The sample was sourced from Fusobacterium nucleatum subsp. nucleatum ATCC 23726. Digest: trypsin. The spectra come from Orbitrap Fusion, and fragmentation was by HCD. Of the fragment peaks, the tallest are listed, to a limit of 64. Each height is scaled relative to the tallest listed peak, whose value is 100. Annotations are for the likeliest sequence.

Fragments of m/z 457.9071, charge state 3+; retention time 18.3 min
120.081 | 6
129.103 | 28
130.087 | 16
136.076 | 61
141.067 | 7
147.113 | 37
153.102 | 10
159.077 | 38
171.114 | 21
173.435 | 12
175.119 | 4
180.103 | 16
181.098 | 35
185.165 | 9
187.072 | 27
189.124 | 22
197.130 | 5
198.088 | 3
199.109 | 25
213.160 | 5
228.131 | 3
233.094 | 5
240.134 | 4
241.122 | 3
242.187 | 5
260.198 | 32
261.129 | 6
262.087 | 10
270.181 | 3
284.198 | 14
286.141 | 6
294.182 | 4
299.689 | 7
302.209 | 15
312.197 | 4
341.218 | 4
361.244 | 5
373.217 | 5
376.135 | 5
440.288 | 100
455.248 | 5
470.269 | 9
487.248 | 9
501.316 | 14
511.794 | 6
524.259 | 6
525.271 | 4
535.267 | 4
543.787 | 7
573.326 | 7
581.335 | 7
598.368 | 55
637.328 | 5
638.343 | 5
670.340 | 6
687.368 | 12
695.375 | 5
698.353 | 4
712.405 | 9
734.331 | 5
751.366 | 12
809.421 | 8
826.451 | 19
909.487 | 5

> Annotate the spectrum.
y1-H2O (129.10), y1-NH3 (130.09), y1 (147.11), a2 (159.08), b2 (187.07), internal AVL (284.20), b3 (286.14), y5++ (299.69), y8-CH4SO++ (455.25), y8++ (487.25), y4 (501.32), y9-CH4SO++ (511.79), y9++ (543.79), y5-NH3 (581.34), y5 (598.37), y6-NH3 (695.38), y6 (712.41), y7-NH3 (809.42), y7 (826.45), y8-CH4SO (909.49)

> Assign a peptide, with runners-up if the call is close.
DAVLM[+15.9949]NNPPTRK, 0.99